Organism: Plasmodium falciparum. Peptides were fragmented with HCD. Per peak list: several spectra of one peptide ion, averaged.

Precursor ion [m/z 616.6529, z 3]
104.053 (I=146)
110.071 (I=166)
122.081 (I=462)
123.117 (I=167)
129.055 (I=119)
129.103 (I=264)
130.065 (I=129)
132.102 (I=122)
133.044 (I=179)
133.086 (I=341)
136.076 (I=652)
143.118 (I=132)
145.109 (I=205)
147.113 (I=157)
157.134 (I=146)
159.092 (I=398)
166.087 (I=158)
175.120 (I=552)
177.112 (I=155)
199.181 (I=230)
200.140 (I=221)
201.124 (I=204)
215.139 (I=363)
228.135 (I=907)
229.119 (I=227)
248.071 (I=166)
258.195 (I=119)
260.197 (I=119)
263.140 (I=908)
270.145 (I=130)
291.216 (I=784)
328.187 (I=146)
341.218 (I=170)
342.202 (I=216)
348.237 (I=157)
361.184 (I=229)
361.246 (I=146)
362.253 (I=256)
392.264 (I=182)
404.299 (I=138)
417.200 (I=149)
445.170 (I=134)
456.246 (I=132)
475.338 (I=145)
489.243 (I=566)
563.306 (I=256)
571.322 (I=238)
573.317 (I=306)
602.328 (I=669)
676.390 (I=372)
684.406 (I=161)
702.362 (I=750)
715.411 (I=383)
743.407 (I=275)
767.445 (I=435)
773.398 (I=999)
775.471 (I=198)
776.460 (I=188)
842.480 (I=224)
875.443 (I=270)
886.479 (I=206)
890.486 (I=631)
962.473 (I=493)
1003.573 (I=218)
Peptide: [+144.1021]-LWEEAISC[+57.0215]LIQADR, probability 99%
PTMs: an iTRAQ 4-plex tag on the N-terminus and carbamidomethylation on C8; Elemental formula: C78[13C]3H130N21[15N]O25S; Monoisotopic mass: 1846.9369 Da; Share of listed intensity explained: 34%; Bond coverage: 11 of 13; Order not shown by the fragments: W2-E3, A12-D13
Peak assignments: 175.120 is y1, 361.184 is y3, 489.243 is y4, 602.328 is y5, 715.411 is y6, 875.443 is y7, 962.473 is y8, 258.195 is b1, 573.317 is b3, 702.362 is b4, 773.398 is b5, 886.479 is b6, 445.170 is WEE internal, 133.044 is imm C(cam), 159.092 is imm W, 145.109 is intact tag